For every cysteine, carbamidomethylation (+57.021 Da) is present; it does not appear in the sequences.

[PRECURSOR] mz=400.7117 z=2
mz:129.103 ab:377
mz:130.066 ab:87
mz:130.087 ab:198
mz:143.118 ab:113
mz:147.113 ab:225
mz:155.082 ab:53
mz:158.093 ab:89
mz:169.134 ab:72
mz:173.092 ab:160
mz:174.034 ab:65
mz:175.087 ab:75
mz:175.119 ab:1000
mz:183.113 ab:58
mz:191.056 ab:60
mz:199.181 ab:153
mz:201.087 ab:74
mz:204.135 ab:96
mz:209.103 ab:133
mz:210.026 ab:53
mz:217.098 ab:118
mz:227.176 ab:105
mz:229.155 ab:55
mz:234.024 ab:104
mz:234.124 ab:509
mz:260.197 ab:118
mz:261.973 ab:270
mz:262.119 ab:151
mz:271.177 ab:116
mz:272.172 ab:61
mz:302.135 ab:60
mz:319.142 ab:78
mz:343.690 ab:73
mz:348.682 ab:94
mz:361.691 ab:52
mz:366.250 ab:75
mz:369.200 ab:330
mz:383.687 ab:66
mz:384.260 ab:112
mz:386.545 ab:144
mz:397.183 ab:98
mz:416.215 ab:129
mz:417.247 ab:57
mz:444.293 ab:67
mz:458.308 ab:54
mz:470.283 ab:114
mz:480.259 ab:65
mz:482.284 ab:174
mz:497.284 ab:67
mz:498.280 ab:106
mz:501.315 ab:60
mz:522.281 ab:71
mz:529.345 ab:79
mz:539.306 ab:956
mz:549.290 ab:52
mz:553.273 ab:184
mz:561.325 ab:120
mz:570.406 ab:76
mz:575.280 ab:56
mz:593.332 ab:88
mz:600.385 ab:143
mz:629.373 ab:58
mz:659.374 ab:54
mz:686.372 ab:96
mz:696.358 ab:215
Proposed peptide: NFGIGHR
Match confidence: probable
Calculated mass: 799.4089 Da | Precursor mass error: -0.1 ppm | Intensity explained: 39% | From protein: Photosystem I P700 chlorophyll a apoprotein A2 (psaB, P09144) | Position in protein: 295-301 | Specificity: one end was not made by the enzyme | Residues whose order the peaks leave open: G5-H6
Matched peaks:
* 175.119 = y1
* 369.200 = y3
* 482.284 = y4
* 539.306 = y5
* 686.372 = y6
* 343.690 = y6++
* 262.119 = b2
* 319.142 = b3
* 158.093 = y1-NH3
* 522.281 = y5-NH3
* 234.124 = a2

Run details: The sample was sourced from Chlamydomonas reinhardtii. Proteolysis: trypsin. Tandem mass spectra were obtained on Orbitrap Exploris 480.